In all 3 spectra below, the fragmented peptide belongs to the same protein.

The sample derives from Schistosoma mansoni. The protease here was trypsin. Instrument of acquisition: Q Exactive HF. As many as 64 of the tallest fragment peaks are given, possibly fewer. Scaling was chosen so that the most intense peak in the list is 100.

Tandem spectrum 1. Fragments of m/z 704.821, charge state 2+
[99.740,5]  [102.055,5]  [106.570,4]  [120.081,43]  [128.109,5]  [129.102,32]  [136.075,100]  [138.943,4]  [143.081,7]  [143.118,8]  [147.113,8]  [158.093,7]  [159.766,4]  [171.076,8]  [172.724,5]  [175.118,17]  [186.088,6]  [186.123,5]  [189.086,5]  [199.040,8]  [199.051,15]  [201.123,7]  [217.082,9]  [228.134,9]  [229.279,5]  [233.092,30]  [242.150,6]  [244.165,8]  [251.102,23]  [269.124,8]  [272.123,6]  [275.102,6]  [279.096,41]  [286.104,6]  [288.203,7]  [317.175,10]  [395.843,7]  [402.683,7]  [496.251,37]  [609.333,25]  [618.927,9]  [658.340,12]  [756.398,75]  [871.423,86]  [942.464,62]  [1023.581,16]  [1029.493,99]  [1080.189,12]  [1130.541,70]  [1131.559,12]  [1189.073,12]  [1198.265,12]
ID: YDTSADFLTYGR
Conf.: very high, 99%
Fragment assignments: 175.118 [y1], 496.251 [y4], 609.333 [y5], 756.398 [y6], 871.423 [y7], 942.464 [y8], 1029.493 [y9], 1130.541 [y10], 279.096 [b2], 158.093 [y1-NH3], 251.102 [a2], 171.076 [internal TS-H2O], 189.086 [internal TS], 217.082 [internal DT], 120.081 [imm F], 136.075 [imm Y]

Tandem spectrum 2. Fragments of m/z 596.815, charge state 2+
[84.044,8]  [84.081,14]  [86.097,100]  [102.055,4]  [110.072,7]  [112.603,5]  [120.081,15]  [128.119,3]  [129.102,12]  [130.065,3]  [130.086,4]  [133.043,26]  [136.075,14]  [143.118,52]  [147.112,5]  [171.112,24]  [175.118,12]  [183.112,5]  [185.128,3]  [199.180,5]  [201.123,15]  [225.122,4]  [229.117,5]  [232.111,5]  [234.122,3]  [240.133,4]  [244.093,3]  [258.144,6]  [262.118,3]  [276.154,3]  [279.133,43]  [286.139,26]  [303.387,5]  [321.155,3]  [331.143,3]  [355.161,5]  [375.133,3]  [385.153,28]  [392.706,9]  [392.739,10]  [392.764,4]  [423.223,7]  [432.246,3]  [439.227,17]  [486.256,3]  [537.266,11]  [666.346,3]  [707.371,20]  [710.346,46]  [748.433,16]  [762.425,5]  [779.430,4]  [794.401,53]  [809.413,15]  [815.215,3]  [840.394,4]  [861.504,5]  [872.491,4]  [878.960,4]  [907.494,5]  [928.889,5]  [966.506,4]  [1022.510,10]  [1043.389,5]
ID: GLDLSGINFEK
Conf.: very high, 99%
Fragment assignments: 147.112 [y1], 276.154 [y2], 423.223 [y3], 537.266 [y4], 707.371 [y6], 794.401 [y7], 907.494 [y8], 1022.510 [y9], 171.112 [b2], 286.139 [b3], 486.256 [b5], 129.102 [y1-H2O], 130.086 [y1-NH3], 143.118 [a2], 258.144 [a3], 183.112 [internal LS-H2O], 201.123 [internal LS], 229.117 [internal LD], 234.122 [internal NF-CO], 262.118 [internal NF], 84.044 [imm E-H2O], 84.081 [imm K-NH3], 86.097 [imm L/I], 102.055 [imm E], 120.081 [imm F]

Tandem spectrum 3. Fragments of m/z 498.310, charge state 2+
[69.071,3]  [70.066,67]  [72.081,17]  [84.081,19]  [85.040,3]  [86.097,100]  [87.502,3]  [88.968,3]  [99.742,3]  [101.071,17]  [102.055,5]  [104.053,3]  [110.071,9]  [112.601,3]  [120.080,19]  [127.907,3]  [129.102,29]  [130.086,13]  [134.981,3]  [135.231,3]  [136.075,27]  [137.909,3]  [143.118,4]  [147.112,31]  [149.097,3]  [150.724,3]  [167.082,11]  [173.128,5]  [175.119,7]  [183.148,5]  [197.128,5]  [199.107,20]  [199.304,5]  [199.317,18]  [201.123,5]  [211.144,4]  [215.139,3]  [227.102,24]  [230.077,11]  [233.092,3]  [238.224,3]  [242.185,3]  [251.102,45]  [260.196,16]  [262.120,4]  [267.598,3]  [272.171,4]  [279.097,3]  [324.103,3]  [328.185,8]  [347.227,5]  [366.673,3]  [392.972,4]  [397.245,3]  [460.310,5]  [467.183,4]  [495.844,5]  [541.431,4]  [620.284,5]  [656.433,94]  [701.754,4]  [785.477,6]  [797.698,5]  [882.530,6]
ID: IPEPVLSLK
Conf.: very high, 99%
Fragment assignments: 147.112 [y1], 260.196 [y2], 347.227 [y3], 460.310 [y4], 656.433 [y6], 785.477 [y7], 882.530 [y8], 211.144 [b2], 129.102 [y1-H2O], 130.086 [y1-NH3], 242.185 [y2-H2O], 183.148 [a2], 173.128 [internal LS-CO], 197.128 [internal PV], 199.107 [internal PE-CO], 201.123 [internal LS], 227.102 [internal PE], 397.245 [internal PVLS], 70.066 [imm P], 72.081 [imm V], 84.081 [imm K-NH3], 86.097 [imm L/I], 102.055 [imm E]

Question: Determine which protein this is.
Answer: Putative flightless-I (A0A3Q0KS46).

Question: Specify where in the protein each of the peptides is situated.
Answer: GLDLSGINFEK (9-19), IPEPVLSLK (271-279), YDTSADFLTYGR (1270-1281).

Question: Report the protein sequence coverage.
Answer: Covered: 32 of 1388 residues = 2%.